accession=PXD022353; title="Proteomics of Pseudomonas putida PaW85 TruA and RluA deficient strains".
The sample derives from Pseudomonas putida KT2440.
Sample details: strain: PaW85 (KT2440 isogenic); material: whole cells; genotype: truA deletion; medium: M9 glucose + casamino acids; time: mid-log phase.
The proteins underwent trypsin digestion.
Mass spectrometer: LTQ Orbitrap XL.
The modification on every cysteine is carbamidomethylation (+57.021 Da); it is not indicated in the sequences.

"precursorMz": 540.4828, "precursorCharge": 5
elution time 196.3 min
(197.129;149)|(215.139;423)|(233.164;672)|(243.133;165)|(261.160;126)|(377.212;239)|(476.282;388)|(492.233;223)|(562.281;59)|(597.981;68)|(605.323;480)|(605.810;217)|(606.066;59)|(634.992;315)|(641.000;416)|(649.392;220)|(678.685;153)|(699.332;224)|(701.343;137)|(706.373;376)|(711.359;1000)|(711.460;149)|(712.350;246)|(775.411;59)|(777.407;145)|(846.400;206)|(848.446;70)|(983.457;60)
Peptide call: LFQEFLELEKPDLIHFHCVQR (99%)
Mods: only the fixed ones
Elemental formula: C125H188N32O33S
Share of listed intensity explained: 62%
Protein: Glycosyl transferase (PP_1786, Q88LZ0)
Position in protein: 827-847
Peak assignments: y11(2+) 711.359; a2 233.164; y9(2+) 605.323; internal-LE-CO 215.139; y15(3+) 641.000; y5 699.332; y7(2+) 492.233; y6 846.400; internal-LE 243.133; y16(3+) 678.685; b2 261.160; y14(3+) 597.981; y7 983.457; y12(2+) 775.411; y4 562.281